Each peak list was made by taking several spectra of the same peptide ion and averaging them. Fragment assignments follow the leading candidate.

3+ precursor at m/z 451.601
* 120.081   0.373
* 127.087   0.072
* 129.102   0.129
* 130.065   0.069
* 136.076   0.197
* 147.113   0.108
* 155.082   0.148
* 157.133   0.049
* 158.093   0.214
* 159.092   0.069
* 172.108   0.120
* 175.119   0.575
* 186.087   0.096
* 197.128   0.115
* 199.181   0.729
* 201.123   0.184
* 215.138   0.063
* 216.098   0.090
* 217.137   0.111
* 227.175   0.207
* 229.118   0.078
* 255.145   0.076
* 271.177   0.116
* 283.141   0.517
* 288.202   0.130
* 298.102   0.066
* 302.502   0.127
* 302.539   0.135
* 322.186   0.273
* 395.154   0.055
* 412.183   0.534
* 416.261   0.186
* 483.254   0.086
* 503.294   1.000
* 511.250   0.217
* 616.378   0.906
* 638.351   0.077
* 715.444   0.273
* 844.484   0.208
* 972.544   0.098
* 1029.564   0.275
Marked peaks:
127.087: internal-PG-CO
155.082: internal-PG
158.093: y1-NH3
175.119: y1
186.087: internal-GQ
199.181: a2
201.123: internal-LS
216.098: internal-SQ
227.175: b2
229.118: internal-EV
271.177: y2-NH3
283.141: internal-PGQ
288.202: y2
412.183: internal-PGQE
416.261: y3
503.294: y4
511.250: internal-PGQEV
616.378: y5
638.351: b6
715.444: y6
844.484: y7
972.544: y8
1029.564: y9
Assignment: LLPGQEVLSQLR
Reliability: 0.99
Modified residues: none; Formula: C60H105N17O18; Theoretical neutral mass: 1351.7823 Da; Intensity explained: 76%; Stretches of unproven order: none

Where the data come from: Organism: Escherichia coli. The fragmentation method was HCD.